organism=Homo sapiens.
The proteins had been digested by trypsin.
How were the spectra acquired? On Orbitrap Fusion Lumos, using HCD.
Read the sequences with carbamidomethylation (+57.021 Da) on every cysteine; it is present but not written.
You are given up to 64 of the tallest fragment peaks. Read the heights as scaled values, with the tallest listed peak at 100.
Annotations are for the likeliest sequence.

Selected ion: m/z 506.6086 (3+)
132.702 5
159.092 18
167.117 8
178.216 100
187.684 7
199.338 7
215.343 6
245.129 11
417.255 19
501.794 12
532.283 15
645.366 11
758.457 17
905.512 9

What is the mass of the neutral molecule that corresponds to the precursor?
Neutral mass: 1516.804 Da; formula: (m/z − 1.00728) × 3.

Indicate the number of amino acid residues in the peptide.
11 residues long.

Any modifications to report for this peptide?
Yes, record a diglycine remnant of ubiquitin on K10.

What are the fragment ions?
y2 at 417.255, y3 at 532.283, y4 at 645.366, y5 at 758.457, y6 at 905.512, y7^2 at 501.794, internal-PF at 245.129, Imm-W at 159.092

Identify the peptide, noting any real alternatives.
ESLWPFLIDK(+114.04)R
Match confidence: very strong

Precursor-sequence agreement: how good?
A theoretical m/z of 506.6085 puts the error at +0.1 ppm.

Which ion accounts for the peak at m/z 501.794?
The ion at m/z 501.794 is y7^2, corresponding to the last 7 residues (PFLIDKR), charge 2+.

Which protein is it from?
Methionine adenosyltransferase 2 subunit beta (MAT2B, Q9NZL9), residues 317 to 327.

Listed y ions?
y2, y3, y4, y5, y6 and y7.